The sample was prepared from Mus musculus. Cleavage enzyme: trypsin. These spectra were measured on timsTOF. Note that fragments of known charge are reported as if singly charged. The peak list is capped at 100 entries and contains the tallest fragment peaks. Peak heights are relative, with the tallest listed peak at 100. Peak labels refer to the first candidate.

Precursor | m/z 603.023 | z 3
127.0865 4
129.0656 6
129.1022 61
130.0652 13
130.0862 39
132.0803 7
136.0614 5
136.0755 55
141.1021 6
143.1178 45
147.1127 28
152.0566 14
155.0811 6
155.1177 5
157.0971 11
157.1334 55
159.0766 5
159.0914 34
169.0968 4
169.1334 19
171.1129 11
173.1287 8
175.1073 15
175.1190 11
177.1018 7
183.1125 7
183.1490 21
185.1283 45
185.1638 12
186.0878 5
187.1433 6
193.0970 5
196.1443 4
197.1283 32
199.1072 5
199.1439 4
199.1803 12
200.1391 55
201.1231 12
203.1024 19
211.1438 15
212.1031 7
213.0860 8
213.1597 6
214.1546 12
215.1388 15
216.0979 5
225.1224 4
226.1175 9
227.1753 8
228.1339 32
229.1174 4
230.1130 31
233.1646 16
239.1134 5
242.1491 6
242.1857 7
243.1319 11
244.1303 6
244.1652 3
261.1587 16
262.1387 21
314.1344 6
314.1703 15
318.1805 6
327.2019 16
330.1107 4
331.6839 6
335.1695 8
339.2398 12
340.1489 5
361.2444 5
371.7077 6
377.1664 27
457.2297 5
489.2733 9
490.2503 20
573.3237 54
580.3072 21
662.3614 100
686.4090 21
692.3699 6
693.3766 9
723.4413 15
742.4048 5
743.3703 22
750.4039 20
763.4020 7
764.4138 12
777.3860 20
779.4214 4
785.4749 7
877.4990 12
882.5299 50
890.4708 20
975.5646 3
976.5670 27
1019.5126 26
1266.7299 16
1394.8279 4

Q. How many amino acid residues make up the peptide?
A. It has 17 residues.

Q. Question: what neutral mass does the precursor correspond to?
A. Applying (m/z − 1.00728) × 3 yields 1806.047 Da.

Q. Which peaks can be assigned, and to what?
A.
147.1127 y1
361.2444 y3
573.3237 y5
686.4090 y6
785.4749 y7
882.5299 y8
1266.7299 y12
1394.8279 y13
203.1024 b2
129.1022 y1-H2O
130.0862 y1-NH3
242.1857 y2-H2O
175.1073 a2

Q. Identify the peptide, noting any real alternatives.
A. TTPLKPSSLPVIPDTIK
Conf.: 99%

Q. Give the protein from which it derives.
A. E3 ubiquitin-protein ligase HUWE1 (Huwe1, Q7TMY8), residues 1927 to 1943.